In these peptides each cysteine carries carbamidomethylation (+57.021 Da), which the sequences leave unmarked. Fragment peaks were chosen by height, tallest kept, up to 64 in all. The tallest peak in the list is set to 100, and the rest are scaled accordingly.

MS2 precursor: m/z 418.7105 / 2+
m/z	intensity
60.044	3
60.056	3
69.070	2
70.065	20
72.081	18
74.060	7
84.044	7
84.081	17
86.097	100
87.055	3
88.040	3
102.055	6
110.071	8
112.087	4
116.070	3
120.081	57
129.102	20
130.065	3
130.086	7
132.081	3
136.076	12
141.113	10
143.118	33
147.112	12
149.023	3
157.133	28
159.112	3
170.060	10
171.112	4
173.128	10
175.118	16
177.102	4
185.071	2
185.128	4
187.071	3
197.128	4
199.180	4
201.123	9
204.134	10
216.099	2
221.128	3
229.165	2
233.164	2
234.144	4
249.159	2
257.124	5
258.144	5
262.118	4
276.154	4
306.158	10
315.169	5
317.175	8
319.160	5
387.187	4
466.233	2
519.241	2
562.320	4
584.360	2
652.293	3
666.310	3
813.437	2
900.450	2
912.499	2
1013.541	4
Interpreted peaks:
y_1 147.11
y_2 204.13
y_3 319.16
y_4 466.23
y_6 652.29
b_2 185.13
y_1-H2O 129.10
y_1-NH3 130.09
a_2 157.13
int(DA) 187.07
imm K-NH3 84.08
imm L/I 86.10
imm D 88.04
imm F 120.08
Candidates:
* AIDAFDGK	probable, 85%
Modifications: none
Chemical formula: C37H57N9O13
Precursor mass error: -1.4 ppm
Cleavages seen: 5 of 7
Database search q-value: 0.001
Neutral mass: 835.406 Da
Residues the ladder does not order: A1-I2, D3-A4

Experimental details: Origin (species): Schistosoma mansoni. Sample conditions: material: male head; time: adult, 45 days after mouse infection; sex: male. Protein cleavage by trypsin.